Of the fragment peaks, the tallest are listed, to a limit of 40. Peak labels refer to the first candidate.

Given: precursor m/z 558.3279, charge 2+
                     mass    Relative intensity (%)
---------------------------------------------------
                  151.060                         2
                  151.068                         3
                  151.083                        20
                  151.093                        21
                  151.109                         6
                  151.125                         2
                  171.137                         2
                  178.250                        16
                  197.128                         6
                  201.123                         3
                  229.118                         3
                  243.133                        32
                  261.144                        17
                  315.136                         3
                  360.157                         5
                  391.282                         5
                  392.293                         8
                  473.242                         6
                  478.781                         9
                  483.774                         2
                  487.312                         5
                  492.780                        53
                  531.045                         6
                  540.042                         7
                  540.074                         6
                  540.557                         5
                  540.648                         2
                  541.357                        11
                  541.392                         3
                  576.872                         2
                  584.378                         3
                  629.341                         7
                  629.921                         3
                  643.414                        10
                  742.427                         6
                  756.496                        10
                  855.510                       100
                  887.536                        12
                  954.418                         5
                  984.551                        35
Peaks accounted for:
201.12	a2
229.12	b2
243.13	y2-H2O
261.14	y2
360.16	b3
473.24	b4
483.77	b8-H2O++
487.31	y4
492.78	b8++
629.34	b5
643.41	y5
742.43	b6
756.50	y6
855.51	b7
887.54	y7
984.55	b8
What it could be:
1. DLMIRLLEL (prob. 0.99)
Formula: C50H90N12O14S
Calculated mass: 1114.6420 Da
Precursor error: -0.7 ppm
Bonds covered: 7 of 8
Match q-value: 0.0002
Protein's organism: Homo sapiens
Stretches of unproven order: D1-L2

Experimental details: The biological material was derived from Homo sapiens. Conditions of this sample: material: CD34-enriched hematopoietic progenitor cells from mobilized blood; clinical group: benign (no hematological malignancy); extract: HLA class I peptides (W6/32 immunoaffinity); method: nano-LC-MS/MS, Orbitrap Fusion Lumos, CID, positive. No protease digestion was performed before the peptides were measured. Spectra were acquired by CID fragmentation.